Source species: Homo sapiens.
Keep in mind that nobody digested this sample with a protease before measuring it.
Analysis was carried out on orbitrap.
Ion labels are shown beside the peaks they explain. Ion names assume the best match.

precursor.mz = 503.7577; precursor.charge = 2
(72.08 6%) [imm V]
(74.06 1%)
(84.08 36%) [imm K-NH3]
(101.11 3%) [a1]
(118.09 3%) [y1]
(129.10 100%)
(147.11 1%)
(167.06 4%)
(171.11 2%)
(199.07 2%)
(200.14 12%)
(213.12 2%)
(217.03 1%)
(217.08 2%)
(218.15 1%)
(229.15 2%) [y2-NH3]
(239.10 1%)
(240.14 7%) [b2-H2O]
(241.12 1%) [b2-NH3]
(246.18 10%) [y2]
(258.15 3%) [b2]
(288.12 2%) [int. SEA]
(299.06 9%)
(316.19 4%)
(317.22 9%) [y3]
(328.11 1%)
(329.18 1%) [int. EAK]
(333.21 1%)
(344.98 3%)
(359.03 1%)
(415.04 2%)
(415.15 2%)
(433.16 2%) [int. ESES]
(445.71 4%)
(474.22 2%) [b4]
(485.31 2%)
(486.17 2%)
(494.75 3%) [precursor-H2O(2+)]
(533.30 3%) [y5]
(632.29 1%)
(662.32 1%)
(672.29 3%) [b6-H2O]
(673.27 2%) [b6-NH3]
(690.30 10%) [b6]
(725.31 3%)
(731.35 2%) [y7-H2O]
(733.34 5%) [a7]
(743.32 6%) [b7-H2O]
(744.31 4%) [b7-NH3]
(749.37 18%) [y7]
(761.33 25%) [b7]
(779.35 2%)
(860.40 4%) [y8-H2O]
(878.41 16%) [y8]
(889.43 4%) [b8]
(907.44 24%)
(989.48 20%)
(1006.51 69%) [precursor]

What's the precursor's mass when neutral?
Multiplying (m/z − 1.00728) by 2 gives a neutral mass of 1005.501 Da.

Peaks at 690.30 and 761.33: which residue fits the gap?
That is a gap of 71.03, so it matches alanine (A) (residue mass 71.04).

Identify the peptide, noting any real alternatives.
1. KESESEAKV (99%)

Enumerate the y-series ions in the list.
y1, y2, y3, y5, y7 and y8.

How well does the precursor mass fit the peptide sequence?
The error is +3.0 ppm relative to the theoretical m/z of 503.7562.

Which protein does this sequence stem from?
Phosphatidate cytidylyltransferase 2 (CDS2, O95674), residues 19 to 27.

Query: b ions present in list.
b2, b4, b6, b7 and b8.